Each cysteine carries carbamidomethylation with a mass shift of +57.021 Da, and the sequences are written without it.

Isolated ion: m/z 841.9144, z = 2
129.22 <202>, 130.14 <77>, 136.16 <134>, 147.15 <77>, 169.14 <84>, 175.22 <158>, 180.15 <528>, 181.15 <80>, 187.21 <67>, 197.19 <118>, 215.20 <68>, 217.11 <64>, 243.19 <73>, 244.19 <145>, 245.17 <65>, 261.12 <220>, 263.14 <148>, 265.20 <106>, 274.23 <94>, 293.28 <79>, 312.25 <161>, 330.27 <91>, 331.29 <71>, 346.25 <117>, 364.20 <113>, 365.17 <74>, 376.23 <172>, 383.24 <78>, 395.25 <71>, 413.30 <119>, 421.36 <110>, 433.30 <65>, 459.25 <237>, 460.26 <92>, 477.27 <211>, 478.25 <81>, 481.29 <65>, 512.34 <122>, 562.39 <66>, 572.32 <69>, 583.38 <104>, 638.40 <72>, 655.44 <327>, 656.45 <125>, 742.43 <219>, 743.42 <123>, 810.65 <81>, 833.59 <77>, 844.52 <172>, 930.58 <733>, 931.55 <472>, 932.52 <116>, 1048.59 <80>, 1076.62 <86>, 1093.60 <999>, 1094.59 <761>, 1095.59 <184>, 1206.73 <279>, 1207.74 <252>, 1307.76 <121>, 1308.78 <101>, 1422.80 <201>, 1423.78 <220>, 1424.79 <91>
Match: LM[Oxidation]DTLYSTSPHFVR
How sure: confident
Formula: C75H115N19O23S
Calculated mass: 1681.8134 Da
Bond coverage: 10 of 13
Residues whose order the peaks leave open: L1-M2, S7-T8, P10-H11
Annotation:
136.16,immonium Y
175.22,y1
243.19,b2-H2O
244.19,b2-NH3
261.12,b2
274.23,y2
376.23,b3
413.30,y7-H2O^2+
421.36,y3
459.25,b4-H2O
460.26,b4-H2O isotope
477.27,b4
478.25,b4 isotope
562.39,a5
572.32,b5-H2O
638.40,y5-NH3
655.44,y5
656.45,y5 isotope
742.43,y6
743.42,y6 isotope
930.58,y8
931.55,y8 isotope
1076.62,y9-NH3
1093.60,y9
1094.59,y9 isotope
1206.73,y10
1207.74,y10 isotope
1307.76,y11
1308.78,y11 isotope
1422.80,y12
1423.78,y12 isotope

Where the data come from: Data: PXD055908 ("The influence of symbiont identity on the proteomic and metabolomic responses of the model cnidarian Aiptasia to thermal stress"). Species of origin: Exaiptasia diaphana. Host fraction separated from symbionts by centrifugation, freeze-dried; proteins from metabolite-extraction pellet by filter-aided prep (SDC, reduction, alkylation, trypsin), C18 desalting; nanoLC C18 gradient, Orbitrap Fusion Lumos DDA top-20 HCD, ion-trap MS2. Peptides were produced with trypsin as the protease. Spectra were recorded on Orbitrap Fusion Lumos using HCD fragmentation. MS2 resolution: low (0.5 m/z tolerance).